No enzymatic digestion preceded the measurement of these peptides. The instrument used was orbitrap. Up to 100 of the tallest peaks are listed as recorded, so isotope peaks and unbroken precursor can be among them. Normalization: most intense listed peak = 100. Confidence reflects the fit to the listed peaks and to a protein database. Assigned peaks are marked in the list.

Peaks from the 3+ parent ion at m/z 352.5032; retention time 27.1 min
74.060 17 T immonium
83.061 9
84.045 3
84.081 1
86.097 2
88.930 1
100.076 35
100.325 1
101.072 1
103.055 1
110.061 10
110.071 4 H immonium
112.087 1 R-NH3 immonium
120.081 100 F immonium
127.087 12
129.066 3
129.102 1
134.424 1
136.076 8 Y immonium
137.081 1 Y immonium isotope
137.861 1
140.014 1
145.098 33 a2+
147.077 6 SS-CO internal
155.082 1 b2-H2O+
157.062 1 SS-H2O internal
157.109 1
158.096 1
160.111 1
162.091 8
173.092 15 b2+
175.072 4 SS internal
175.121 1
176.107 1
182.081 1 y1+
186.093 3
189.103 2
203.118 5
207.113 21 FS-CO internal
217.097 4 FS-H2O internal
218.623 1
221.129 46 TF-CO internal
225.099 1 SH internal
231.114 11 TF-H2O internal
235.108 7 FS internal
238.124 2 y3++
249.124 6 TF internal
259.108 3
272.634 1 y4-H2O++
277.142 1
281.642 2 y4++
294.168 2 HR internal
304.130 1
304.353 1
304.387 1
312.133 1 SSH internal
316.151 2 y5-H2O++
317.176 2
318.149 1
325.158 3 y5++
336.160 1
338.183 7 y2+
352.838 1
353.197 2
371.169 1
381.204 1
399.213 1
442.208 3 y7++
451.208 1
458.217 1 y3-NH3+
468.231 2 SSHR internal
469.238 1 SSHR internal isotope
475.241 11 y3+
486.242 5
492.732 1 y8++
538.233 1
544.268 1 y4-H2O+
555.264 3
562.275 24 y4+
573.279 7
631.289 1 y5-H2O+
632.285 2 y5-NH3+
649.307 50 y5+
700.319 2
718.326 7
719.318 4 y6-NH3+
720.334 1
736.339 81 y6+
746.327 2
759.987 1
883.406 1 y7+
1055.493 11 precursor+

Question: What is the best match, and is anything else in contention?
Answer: ATFSSSHRY
How sure: 99%